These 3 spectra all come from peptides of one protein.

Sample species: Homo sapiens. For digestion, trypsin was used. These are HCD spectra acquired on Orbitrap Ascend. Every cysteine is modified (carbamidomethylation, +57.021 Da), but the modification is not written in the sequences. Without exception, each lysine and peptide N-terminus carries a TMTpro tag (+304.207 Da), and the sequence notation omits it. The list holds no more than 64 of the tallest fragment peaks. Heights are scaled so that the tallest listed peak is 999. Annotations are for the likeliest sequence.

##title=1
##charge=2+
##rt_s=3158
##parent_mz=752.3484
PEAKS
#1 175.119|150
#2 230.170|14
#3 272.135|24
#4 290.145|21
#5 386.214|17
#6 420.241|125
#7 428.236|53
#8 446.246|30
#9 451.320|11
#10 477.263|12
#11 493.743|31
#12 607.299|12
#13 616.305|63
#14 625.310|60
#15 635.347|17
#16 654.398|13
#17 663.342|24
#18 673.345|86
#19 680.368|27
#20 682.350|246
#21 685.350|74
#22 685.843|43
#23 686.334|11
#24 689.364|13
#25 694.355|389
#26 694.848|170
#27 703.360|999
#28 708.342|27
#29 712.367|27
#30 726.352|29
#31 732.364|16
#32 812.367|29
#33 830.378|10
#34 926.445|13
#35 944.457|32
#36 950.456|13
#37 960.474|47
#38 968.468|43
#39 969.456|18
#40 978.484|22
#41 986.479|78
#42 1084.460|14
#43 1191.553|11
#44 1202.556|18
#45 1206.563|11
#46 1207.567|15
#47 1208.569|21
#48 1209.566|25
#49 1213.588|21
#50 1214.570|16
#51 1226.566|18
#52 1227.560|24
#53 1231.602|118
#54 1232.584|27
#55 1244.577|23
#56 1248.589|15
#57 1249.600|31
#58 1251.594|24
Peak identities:
175.12,y1 +R
290.15,y2 +D
446.25,y3 +R
1084.46,y8
420.24,b1 +D
477.26,b2 +G
663.34,b3 +W
272.14,y2-H2O
428.24,y3-H2O
986.48,y8-H3PO4
493.74,y8-H3PO4²⁺
732.36,b4-H3PO4
960.47,b6-H3PO4
1231.60,b8-H3PO4
616.31,b8-H3PO4²⁺
635.35,a3
703.36,p-H3PO4²⁺
Candidate: DGWS(ph)LDRDR
How sure: firm
Other possibilities: none found

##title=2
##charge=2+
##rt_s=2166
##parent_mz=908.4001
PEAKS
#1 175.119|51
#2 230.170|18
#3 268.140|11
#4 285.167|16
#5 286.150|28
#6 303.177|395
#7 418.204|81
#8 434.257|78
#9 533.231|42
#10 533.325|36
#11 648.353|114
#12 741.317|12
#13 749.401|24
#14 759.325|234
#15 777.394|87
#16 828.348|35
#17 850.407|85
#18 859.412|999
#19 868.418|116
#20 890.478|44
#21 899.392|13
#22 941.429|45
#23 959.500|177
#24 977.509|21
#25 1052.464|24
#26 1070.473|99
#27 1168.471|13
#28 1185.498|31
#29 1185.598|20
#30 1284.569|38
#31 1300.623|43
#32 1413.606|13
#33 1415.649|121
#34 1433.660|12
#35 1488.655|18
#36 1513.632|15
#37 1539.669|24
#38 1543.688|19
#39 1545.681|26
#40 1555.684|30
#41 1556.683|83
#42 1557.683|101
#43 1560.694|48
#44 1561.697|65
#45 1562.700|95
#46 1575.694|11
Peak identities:
175.12,y1 +R
303.18,y2 +Q
418.20,y3 +D
533.23,y4 +D
759.33,y6 +PE
434.26,b1 +E
533.33,b2 +V
648.35,b3 +D
777.39,b4 +E
890.48,b5 +I
1513.63,b10
285.17,y2-H2O
286.15,y2-NH3
741.32,y6-H2O
828.35,y7-H3PO4
941.43,y8-H3PO4
1070.47,y9-H3PO4
1185.50,y10-H3PO4
1284.57,y11-H3PO4
959.50,b6-H3PO4
1185.60,b8-H3PO4
1300.62,b9-H3PO4
1415.65,b10-H3PO4
749.40,a4
859.41,p-H3PO4²⁺
899.39,p-H2O²⁺
Candidate: EVDEIS(ph)PEDDQR
How sure: firm
Other possibilities: none found

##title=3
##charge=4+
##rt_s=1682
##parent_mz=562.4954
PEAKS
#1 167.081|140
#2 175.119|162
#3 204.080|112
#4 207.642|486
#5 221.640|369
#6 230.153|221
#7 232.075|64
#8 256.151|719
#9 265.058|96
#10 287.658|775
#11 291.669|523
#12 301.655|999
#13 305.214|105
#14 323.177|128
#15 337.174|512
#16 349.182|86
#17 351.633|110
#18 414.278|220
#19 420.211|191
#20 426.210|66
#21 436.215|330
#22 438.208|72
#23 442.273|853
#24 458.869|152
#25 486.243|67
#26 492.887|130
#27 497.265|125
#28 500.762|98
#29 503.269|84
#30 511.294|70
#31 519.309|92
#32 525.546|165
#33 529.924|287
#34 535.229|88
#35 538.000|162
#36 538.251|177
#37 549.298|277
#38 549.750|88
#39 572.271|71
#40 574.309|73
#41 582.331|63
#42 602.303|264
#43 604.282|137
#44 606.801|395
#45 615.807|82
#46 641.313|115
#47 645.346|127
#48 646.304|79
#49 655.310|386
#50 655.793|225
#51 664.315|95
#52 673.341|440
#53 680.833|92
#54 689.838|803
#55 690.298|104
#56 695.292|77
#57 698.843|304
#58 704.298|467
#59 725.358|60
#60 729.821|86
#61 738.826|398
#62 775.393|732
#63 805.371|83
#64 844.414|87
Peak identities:
175.12,y1 +R
349.18,y3 +SS
436.22,y4 +S
549.30,y5 +L
775.39,y7 +PE
549.75,y9²⁺ +RS(ph)
655.79,y11²⁺ +PD
525.55,y13³⁺ +PS(ph)
442.27,b1 +H
221.64,b1²⁺
602.30,b2 +C
301.66,b2²⁺
673.34,b3 +A
337.17,b3²⁺
844.41,y8-H3PO4
500.76,y9-H3PO4²⁺
606.80,y11-H3PO4²⁺
690.30,y12-H3PO4²⁺
738.83,y13-H3PO4²⁺
420.21,b5-H3PO4²⁺
414.28,a1
574.31,a2
645.35,a3
538.00,p-H3PO4⁴⁺
204.08,int. CA-CO
232.08,int. CA
265.06,int. PS(ph)
305.21,whole tag
538.25,p-H3PO4⁴⁺ isotope
Candidate: HCAPS(ph)PDRS(ph)PELSSSR
How sure: firm
Other possibilities: none found

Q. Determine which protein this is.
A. RNA-binding protein 15 (RBM15, Q96T37).

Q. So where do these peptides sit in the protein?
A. EVDEISPEDDQR (360-371), DGWSLDRDR (619-627), HCAPSPDRSPELSSSR (666-681).

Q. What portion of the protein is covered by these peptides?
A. Of 977 residues, they cover 37 (4%).